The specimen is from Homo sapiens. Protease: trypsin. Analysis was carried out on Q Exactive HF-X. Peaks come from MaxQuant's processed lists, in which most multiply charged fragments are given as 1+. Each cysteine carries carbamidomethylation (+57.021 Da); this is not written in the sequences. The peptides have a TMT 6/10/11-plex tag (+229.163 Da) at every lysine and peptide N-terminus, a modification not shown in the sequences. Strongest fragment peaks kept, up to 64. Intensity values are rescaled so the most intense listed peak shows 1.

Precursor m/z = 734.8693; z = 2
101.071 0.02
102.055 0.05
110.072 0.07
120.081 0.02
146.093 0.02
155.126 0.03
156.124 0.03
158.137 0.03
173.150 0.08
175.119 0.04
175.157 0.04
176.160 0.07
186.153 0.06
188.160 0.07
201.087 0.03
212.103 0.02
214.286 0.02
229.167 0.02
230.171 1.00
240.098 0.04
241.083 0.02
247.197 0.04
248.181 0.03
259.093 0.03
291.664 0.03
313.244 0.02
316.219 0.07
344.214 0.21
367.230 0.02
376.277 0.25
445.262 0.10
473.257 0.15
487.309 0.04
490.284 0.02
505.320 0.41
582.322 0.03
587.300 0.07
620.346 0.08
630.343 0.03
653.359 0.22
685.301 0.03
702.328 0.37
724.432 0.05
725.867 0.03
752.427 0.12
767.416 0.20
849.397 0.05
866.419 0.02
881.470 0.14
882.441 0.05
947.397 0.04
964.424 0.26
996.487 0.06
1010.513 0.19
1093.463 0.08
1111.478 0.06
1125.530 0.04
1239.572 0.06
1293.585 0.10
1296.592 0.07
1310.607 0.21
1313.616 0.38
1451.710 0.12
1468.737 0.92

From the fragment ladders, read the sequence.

Neutral mass 1467.724 Da (precursor m/z 734.8693, 2+).

Stepping through the y ions from the C-terminus, beginning from water plus a proton (19.018):
y1 376.277: +357.259 = K(+229.16)
y2 505.320: +129.043 = E
y3 620.346: +115.026 = D
y4 767.416: +147.070 = F
y5 882.441: +115.025 = D
y6 996.487: +114.046 = N
y7 1125.530: +129.043 = E
How far from the last y ion to MH+? 343.20 = N with the terminal +229.16

b series, N-terminal end first, starting from the mass of a proton (1.007):
b1 344.214: +343.207 = N with the terminal +229.16
b2 473.257: +129.043 = E
b3 587.300: +114.043 = N
b4 702.328: +115.028 = D
b5 849.397: +147.069 = F
b6 964.424: +115.027 = D
b7 1093.463: +129.039 = E
The whole peptide (MH+ - H2O) lies 357.26 above the last b ion, matching K(+229.16)

Peptide matched to the spectrum: NENDFDEK, computed mass 1467.725 Da.

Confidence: near certain
Peak assignments:
ion	m/z
imm. E	102.06
imm. F	120.08
tag ion	230.17
a1+	316.22
b1+	344.21
y1+	376.28
a2+	445.26
b2+	473.26
y2-H2O+	487.31
y2+	505.32
b3+	587.30
y3+	620.35
b4-NH3+	685.30
b4+	702.33
precursor-H2O++	725.87
y4+	767.42
b5+	849.40
y5+	882.44
b6-NH3+	947.40
b6+	964.42
y6+	996.49
b7+	1093.46
y7+	1125.53
precursor+	1468.74